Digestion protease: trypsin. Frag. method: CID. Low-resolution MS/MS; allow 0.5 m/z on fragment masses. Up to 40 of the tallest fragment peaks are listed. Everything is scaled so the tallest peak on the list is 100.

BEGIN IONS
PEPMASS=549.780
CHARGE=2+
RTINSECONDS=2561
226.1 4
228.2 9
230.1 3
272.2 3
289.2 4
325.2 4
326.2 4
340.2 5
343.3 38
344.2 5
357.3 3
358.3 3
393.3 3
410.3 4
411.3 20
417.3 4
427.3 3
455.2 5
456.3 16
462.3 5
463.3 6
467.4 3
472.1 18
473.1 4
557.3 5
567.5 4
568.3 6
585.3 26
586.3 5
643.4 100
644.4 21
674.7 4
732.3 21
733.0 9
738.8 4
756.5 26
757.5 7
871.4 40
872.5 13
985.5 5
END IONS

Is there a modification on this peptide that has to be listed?
Modifications to report: none.

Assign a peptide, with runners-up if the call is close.
INDIEPQNR
Confidence: very high

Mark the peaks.
289.2	y2
417.3	y3
643.4	y5
756.5	y6
871.4	y7
985.5	y8
228.2	b2
343.3	b3
456.3	b4
585.3	b5
272.2	y2-NH3
325.2	b3-H2O
326.2	b3-NH3
568.3	b5-NH3
586.3	b5 13C
644.4	y5 13C
757.5	y6 13C
872.5	y7 13C

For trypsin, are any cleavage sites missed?
Zero missed sites.